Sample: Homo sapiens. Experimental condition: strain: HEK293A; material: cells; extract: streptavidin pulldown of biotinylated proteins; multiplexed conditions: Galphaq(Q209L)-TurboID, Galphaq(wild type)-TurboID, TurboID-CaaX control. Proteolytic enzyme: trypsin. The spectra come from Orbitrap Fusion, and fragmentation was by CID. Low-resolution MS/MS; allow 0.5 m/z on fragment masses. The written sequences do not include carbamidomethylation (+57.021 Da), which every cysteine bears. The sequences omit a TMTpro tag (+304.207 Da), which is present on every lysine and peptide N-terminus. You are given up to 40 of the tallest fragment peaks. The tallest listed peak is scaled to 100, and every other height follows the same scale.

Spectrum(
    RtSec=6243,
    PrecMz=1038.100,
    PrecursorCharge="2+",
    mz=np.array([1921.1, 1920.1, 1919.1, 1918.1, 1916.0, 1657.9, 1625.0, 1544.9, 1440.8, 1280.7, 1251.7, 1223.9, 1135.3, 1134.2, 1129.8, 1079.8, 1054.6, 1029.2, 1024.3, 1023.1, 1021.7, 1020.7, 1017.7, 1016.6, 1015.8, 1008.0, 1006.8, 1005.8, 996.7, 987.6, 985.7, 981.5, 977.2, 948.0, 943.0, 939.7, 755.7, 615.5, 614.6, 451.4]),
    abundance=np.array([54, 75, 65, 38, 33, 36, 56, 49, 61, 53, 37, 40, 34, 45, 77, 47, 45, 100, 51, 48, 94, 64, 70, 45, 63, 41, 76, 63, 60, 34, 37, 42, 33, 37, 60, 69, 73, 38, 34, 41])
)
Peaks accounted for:
y1 451.4
y6 1021.7
y8 1223.9
y9 1280.7
y11 1544.9
y12 1657.9
b6 939.7
b7 1054.6
b10 1440.8
b12 1625.0
b3-H2O 614.6
p-H2O 2+ 1029.2
Proposed peptides:
1) LITYGSDRTEALK, probability 0.99
PTMs: only the fixed ones
Elemental formula: C80[13C]14H157N19[15N]4O28
Monoisotopic mass: 2074.1920 Da
Explained intensity: 32%
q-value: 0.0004
Source protein: Propionyl-CoA carboxylase alpha chain, mitochondrial (PCCA, P05165)
Order not fixed by the main ion series: T3-Y4, R8-E10, A11-L12